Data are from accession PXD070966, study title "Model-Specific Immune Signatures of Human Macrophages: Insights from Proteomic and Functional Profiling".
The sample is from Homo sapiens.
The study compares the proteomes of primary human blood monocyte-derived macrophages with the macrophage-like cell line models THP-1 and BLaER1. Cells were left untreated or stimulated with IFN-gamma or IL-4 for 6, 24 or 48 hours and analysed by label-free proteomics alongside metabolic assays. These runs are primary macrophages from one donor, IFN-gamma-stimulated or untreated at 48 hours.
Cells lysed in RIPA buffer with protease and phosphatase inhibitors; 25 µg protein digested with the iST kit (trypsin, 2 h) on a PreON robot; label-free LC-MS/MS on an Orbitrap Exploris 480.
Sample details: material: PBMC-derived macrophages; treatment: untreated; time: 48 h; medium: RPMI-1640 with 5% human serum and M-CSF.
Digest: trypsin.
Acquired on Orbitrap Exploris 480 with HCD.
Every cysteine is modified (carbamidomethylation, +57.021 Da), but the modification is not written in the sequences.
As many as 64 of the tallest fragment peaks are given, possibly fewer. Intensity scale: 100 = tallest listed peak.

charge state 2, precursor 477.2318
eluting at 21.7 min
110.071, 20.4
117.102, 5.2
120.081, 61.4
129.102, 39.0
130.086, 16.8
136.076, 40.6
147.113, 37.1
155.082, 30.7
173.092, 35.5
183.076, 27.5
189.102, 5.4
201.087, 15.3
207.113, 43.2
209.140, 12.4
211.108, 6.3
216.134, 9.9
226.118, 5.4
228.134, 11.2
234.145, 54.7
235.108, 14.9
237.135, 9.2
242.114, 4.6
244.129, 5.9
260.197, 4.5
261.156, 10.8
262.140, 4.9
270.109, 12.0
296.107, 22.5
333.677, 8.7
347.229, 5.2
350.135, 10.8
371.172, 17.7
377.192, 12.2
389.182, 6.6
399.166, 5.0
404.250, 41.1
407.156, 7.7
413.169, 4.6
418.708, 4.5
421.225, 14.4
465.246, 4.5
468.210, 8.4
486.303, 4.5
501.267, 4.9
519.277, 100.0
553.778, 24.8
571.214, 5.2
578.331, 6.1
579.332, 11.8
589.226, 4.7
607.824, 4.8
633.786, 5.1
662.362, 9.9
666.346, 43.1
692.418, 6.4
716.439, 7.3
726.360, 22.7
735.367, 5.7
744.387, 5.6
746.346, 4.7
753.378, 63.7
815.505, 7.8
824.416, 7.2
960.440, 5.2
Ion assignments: 147.11 = y1 +K, 234.15 = y2 +S, 347.23 = y3 +I, 404.25 = y4 +G, 519.28 = y5 +D, 666.35 = y6 +F, 333.68 = y6++, 753.38 = y7 +S, 377.19 = y7++, 824.42 = y8 +A, 201.09 = b2 +EA, 129.10 = y1-H2O, 130.09 = y1-NH3, 216.13 = y2-H2O, 501.27 = y5-H2O, 735.37 = y7-H2O, 183.08 = b2-H2O, 270.11 = b3-H2O, 589.23 = b6-H2O, 173.09 = a2, 207.11 = int. SF-CO, 235.11 = int. SF, 350.14 = int. SFD, 407.16 = int. SFDG, 120.08 = Imm-F
Rank 1: EASFDGISK (confidence 0.99)
Modifications: none
Chemical formula: C41H64N10O16
Theoretical neutral mass: 952.4502 Da
Precursor error: -1.2 ppm
Protein match: Xaa-Pro dipeptidase (PEPD, P12955)
Location: 160-168
Observed mass: 952.449 Da